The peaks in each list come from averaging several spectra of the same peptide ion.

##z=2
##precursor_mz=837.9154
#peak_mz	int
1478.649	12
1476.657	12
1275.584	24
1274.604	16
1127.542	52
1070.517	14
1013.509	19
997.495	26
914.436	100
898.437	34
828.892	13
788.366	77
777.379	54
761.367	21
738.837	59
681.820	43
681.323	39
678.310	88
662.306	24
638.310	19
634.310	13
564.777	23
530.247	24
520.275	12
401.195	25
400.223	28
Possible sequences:
1. VVDSFGGVHVYDQPR | almost certain, 99%
Chemical formula: C75H111N21O23 | Explained intensity: 92% | Bond coverage: 11 of 14 | Stretches of unproven order: Y11-D12, Q13-R15
Assignments: 400.22: y3, 678.31: y5, 777.38: y6, 914.44: y7, 1013.51: y8, 1070.52: y9, 1127.54: y10, 1274.60: y11, 681.32: y12++, 1476.66: y13, 738.84: y13++, 788.37: y14++, 401.20: b4, 662.31: b7, 761.37: b8, 898.44: b9, 997.50: b10, 1275.58: b12, 530.25: b5-H2O, 634.31: a7, 828.89: parent-H2O++, 681.82: y12++ 13C

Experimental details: Sample species: Zea mays. The peptide ions were fragmented by CID.